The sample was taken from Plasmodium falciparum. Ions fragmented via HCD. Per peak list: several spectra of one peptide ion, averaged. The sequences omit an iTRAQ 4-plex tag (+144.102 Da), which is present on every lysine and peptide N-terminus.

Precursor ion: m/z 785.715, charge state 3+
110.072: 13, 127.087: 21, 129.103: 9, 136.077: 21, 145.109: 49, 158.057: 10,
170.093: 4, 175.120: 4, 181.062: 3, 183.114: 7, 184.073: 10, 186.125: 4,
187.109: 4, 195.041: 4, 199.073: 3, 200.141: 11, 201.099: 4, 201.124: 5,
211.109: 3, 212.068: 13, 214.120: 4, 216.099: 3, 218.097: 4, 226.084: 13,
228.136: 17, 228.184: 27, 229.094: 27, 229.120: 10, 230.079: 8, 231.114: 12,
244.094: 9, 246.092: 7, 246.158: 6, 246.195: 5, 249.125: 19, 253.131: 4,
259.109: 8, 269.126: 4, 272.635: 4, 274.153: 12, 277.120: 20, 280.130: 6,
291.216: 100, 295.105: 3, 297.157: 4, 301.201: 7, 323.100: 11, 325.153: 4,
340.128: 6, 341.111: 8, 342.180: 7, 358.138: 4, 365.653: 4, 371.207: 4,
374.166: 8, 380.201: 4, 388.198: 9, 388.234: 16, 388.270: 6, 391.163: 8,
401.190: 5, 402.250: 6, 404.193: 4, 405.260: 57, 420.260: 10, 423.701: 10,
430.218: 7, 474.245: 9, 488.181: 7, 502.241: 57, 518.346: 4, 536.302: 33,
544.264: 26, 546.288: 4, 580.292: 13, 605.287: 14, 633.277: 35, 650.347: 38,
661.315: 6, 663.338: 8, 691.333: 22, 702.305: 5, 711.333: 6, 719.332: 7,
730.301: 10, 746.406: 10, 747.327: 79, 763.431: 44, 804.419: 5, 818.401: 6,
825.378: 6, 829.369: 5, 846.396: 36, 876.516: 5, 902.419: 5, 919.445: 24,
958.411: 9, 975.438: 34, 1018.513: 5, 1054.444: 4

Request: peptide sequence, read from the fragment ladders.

Precursor at m/z 785.715 and 3+, hence neutral mass 2354.123 Da.

Start at 19.018 (water plus a proton) and follow the y series from the C-terminus:
y1 291.216: +272.198 = K(+144.10)
y2 405.260: +114.044 = N
y3 536.302: +131.042 = M
y4 650.347: +114.045 = N
y5 763.431: +113.084 = L/I
y6 876.516: +113.085 = L/I
Intact peptide (MH+) less the final y ion: 1478.61 = an unassigned stretch

b ladder as read from the N-terminus, with a proton (1.007) as the base:
b1 274.153: +273.146 = E with the terminal +144.10
b2 388.198: +114.045 = N
b3 502.241: +114.043 = N
b4 633.277: +131.036 = M
b5 747.327: +114.050 = N
b6 846.396: +99.069 = V
b7 975.438: +129.042 = E

b 975.438 plus y 876.516 differs from the neutral mass plus two protons by 504.18 = an unassigned stretch

That gives ENNMNVE[504.18 Da]LLNMNK; these steps do not settle the rest. L is written for L/I.

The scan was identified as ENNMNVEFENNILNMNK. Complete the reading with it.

Gap 504.18 -> FENN (504.197)
Total: 2354.124 Da calculated, 2354.123 Da from the precursor.

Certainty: confident, 99%
Peaks accounted for: 291.216: y1; 747.327: b5; 502.241: b3; 405.260: y2; 145.109: intact tag; 763.431: y5; 650.347: y4; 846.396: b6; 633.277: b4; 975.438: b7; 536.302: y3; 229.094: internal-NN; 277.120: internal-EF; 249.125: internal-EF-CO; 228.136: internal-NI; 388.234: y2-NH3; 605.287: a4; 226.084: internal-EN-H2O; 274.153: b1; 200.141: internal-NI-CO; 730.301: b5-NH3; 746.406: y5-NH3; 229.120: internal-VE; 388.198: b2; 958.411: b7-NH3; 244.094: internal-EN; 474.245: a3; 259.109: internal-EF-H2O; 391.163: internal-FEN; 342.180: internal-NNI; 719.332: a5; 246.092: internal-NM; 818.401: a6; 340.128: internal-ENN-H2O; 246.158: a1; 876.516: y6; 829.369: b6-NH3; 201.124: internal-VE-CO; 358.138: internal-ENN; 186.125: internal-NV-CO; 201.099: internal-NN-CO; 214.120: internal-NV; 218.097: internal-NM-CO; 216.099: internal-EN-CO; 211.109: internal-VE-H2O